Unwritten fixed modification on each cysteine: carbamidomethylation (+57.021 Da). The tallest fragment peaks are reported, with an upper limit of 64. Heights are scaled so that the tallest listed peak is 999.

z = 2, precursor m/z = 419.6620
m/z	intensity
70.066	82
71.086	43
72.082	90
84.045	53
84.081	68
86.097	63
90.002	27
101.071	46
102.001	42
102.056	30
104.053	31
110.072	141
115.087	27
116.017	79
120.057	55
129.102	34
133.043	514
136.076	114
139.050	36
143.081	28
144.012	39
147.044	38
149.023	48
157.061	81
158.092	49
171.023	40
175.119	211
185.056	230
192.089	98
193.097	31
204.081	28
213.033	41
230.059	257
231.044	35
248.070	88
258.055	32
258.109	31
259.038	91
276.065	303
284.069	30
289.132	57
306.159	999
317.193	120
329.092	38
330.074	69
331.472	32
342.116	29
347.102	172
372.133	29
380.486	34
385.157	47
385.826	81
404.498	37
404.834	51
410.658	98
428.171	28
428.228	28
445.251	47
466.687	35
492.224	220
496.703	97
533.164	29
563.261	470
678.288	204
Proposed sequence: CDAADMR (confidence 99%)
Modified residues: only the fixed ones
Elemental formula: C30H51N11O13S2
Theoretical neutral mass: 837.3109 Da
Explained intensity: 56%
Assignments:
imm. M	104.05
int. AA-CO	115.09
a(1)	133.04
int. AA	143.08
y(1)-NH3	158.09
y(1)	175.12
a(2)	248.07
b(2)-H2O	258.06
int. DAA	258.11
b(2)	276.07
y(2)-NH3	289.13
y(2)	306.16
b(3)-H2O	329.09
b(3)	347.10
parent-H2O++	410.66
y(4)	492.22
b(5)	533.16
y(5)	563.26
y(6)	678.29

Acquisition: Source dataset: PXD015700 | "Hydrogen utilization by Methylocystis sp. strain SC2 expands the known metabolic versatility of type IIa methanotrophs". Source organism: Methylocystis hydrogenophila. The sample: strain: SC2; material: cells. enzyme=trypsin. The instrument in this experiment was Q Exactive.